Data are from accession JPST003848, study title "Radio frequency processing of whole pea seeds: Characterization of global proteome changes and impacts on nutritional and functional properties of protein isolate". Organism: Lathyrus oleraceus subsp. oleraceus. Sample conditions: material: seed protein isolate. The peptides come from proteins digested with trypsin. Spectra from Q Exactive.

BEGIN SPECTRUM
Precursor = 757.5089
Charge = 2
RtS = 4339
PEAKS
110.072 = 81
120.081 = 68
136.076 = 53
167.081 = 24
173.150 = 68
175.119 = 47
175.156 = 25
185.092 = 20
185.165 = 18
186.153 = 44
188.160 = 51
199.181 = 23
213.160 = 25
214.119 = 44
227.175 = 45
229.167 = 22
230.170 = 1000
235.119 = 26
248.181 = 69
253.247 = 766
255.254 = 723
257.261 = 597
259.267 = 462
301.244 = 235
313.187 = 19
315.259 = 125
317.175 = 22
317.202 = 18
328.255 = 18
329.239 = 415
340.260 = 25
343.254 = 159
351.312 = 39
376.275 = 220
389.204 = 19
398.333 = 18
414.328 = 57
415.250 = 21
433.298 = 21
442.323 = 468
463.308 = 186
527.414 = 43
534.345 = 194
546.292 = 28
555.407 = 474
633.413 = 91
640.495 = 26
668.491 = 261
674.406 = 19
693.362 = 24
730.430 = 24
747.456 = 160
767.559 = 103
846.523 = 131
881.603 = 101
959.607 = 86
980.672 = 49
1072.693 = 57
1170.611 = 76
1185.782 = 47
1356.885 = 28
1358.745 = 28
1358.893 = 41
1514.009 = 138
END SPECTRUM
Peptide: (+229.16)-VLLIVNVASK(+229.16) (firm)
Modified residues: a TMT 6/10/11-plex tag on the N-terminus and a TMT 6/10/11-plex tag on K10 | Calculated monoisotopic mass: 1513.0009 Da | Bond coverage: 9 of 9 | Observed mass: 1513.003 Da
Peak assignments:
| m/z | ion |
|---|---|
| 230.17 | cleaved tag |
| 301.24 | a1 |
| 313.19 | int VNV |
| 329.24 | b1 |
| 340.26 | int LLI |
| 376.28 | y1 |
| 414.33 | a2 |
| 415.25 | y6-NH3++ |
| 442.32 | b2 |
| 463.31 | y2 |
| 527.41 | a3 |
| 534.35 | y3 |
| 555.41 | b3 |
| 633.41 | y4 |
| 640.50 | a4 |
| 668.49 | b4 |
| 730.43 | y5-NH3 |
| 747.46 | y5 |
| 767.56 | b5 |
| 846.52 | y6 |
| 881.60 | b6 |
| 959.61 | y7 |
| 980.67 | b7 |
| 1072.69 | y8 |
| 1185.78 | y9 |
| 1514.01 | parent |